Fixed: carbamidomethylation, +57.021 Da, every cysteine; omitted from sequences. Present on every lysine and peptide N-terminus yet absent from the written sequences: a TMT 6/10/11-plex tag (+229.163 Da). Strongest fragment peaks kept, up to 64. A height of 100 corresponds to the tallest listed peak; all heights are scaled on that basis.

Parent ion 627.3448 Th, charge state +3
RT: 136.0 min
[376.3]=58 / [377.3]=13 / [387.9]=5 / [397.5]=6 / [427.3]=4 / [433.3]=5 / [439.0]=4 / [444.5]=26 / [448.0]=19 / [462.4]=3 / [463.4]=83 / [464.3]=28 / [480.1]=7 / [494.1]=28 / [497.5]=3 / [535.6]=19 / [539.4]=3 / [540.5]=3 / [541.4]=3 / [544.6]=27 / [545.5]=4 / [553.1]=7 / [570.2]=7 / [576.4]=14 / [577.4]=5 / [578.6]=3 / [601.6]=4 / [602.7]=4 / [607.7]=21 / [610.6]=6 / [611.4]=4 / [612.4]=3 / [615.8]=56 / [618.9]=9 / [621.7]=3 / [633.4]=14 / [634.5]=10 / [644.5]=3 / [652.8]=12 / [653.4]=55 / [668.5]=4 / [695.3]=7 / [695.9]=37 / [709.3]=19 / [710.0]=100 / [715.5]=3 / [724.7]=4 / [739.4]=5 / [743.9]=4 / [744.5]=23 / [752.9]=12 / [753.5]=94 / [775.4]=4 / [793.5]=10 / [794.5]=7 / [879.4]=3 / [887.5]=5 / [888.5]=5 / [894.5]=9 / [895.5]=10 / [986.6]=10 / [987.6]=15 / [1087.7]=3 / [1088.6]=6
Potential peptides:
* HFMELVTCGLSK | 0.99
PTMs: only the fixed ones
Formula: C78[13C]8H140N18[15N]2O22S2
Precursor mass error: +1.3 ppm
Intensity explained: 43%
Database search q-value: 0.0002
Protein: Small ribosomal subunit protein mS31 (MRPS31, Q92665)
Observed mass: 1879.013 Da
Residues whose order the peaks leave open: H1-L5
Assigned peaks: y2+ 463.4, y1+ 376.3, b6++ 494.1, y2+ iso1 464.3, b7++ 544.6, b5++ 444.5, b7-H2O++ 535.6, b10++ 709.3, y6++ 448.0, y4+ 633.4, y3+ 576.4, y1+ iso1 377.3, b11++ 752.9, b9++ 652.8, y5+ 793.5, b6+ 986.6, y6+ 894.5, y8-H2O+ 1088.6, y3+ iso1 577.4, b5+ 887.5, y7++ 497.5, b7+ 1087.7

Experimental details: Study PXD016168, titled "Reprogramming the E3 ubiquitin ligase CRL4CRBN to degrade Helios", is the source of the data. The sample comes from Homo sapiens. Conditions of this sample: run type: fraction series; strain: Jurkat; material: cells; health: T-cell acute lymphoblastic leukemia cell line; time: 4 hours; tmt channels: vehicle (DMSO) x3, ALV1 1 µM, ALV2 1 µM; fraction: 23. The protein sample was treated with trypsin for digestion. Note that the data were acquired on Orbitrap Fusion Lumos with CID fragmentation. Fragment m/z values are accurate only to about 0.5.